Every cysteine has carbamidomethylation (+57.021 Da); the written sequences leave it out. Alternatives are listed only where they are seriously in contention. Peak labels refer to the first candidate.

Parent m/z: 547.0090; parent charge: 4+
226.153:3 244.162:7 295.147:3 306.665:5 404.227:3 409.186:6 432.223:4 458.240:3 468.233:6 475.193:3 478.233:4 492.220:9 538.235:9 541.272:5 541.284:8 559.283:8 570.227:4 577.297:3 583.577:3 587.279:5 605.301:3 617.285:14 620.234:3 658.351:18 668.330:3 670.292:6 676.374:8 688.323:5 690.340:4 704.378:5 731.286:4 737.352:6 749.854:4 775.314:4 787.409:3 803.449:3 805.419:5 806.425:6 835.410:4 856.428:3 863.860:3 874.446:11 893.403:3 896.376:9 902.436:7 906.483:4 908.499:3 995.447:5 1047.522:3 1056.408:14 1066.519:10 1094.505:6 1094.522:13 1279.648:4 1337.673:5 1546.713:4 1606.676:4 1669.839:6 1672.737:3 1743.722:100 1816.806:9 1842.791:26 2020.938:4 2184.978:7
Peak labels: 244.162 (y2+ +PK), 1337.673 (y11+), 617.285 (b5+), 688.323 (b6+ +A), 1743.722 (b14+), 1842.791 (b15+ +V), 226.153 (y2-H2O+), 468.233 (b4-H2O+), 863.860 (b14-NH3++), 492.220 (int(YRGD))
Peptide: HGKYMACCMLYRGDVVPK [fairly confident]
Monoisotopic mass: 2184.0101 Da; Precursor mass error: -1.5 ppm; Intensity explained: 38%; Bonds covered: 6 of 17; Precursor neutral mass: 2184.007 Da

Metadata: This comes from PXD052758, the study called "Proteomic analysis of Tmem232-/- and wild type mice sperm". The specimen is from Mus musculus. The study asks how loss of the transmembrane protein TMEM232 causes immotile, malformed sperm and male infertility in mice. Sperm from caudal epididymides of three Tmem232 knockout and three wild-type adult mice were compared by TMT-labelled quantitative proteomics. Experimental condition: material: sperm from caudal epididymis; time: 8 weeks old; multiplexed genotypes: Tmem232 knockout and wild type. Proteins were cut into peptides with trypsin. Which instrument? timsTOF Pro. Fragment m/z values are singly charged equivalents where a charge could be assigned, and as recorded otherwise.